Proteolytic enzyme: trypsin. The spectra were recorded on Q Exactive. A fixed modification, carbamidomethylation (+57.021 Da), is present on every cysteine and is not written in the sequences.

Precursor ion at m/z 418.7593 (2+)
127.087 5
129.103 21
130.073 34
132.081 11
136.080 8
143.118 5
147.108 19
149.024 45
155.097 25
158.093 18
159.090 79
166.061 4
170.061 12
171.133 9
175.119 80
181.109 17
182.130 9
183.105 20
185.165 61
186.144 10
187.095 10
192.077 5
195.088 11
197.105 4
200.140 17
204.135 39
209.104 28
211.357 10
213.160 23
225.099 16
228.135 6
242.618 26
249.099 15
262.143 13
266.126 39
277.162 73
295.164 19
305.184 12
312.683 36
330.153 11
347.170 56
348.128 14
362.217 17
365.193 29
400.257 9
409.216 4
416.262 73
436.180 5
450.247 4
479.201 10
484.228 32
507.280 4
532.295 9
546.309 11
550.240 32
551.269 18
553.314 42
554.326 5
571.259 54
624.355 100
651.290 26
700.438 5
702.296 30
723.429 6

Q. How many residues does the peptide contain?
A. Length: 8 residues.

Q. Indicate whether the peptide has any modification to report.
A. None.

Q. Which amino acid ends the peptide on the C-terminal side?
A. R, that is, arginine.

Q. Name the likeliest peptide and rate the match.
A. LVAHGLAR - 99%

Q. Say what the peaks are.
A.
158.093 y1-NH3
175.119 y1
185.165 a2
213.160 b2
266.126 int(AHG)
277.162 y5²⁺
312.683 y6²⁺
362.217 y7²⁺
365.193 int(VAHG)
416.262 y4
624.355 y6
723.429 y7

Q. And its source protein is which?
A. D-alanine--D-alanine ligase (ddlA, Q57CM4), residues 344 to 351.

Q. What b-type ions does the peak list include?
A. b2.

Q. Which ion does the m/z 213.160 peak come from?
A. You are looking at b2 at m/z 213.160, which corresponds to the first 2 residues (LV), charge 1+.